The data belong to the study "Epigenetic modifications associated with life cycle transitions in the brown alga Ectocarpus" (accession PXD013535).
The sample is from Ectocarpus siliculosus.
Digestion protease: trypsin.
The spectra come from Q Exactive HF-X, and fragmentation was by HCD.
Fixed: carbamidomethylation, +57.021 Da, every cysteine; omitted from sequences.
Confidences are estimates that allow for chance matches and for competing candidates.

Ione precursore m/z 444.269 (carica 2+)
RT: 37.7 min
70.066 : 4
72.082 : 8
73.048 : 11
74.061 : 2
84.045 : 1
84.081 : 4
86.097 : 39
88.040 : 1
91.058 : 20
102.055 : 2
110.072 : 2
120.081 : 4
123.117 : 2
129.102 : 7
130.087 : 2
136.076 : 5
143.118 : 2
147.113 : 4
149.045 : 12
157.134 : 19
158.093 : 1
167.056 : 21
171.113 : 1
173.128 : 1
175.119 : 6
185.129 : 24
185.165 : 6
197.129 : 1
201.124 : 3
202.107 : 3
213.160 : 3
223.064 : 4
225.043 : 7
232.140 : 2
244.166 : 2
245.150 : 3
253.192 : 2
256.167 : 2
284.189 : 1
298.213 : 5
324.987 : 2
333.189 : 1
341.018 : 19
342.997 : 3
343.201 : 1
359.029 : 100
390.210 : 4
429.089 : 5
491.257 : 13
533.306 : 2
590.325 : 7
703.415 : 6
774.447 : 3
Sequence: IAAVSIASR
Assignment confidence: very high
Elemental formula: C38H70N12O12
Matched intensity: 27%
Cleavages seen: 6 of 8
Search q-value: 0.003
Protein match: Cyclic nucleotide-binding domain-containing protein (Esi_0388_0005, D8LM64)
Residues: 1042-1050
Stretches of unproven order: S5-I6, A7-S8
Fragment ions: imm(L/I) = 86.097; b2+ = 185.129; a2+ = 157.134; imm(V) = 72.082; y1+ = 175.119; y7+ = 703.415; y8+ = 774.447; y5+ = 533.306; b3+ = 256.167; y3+ = 333.189; y1-NH3+ = 158.093; y7-H2O++ = 343.201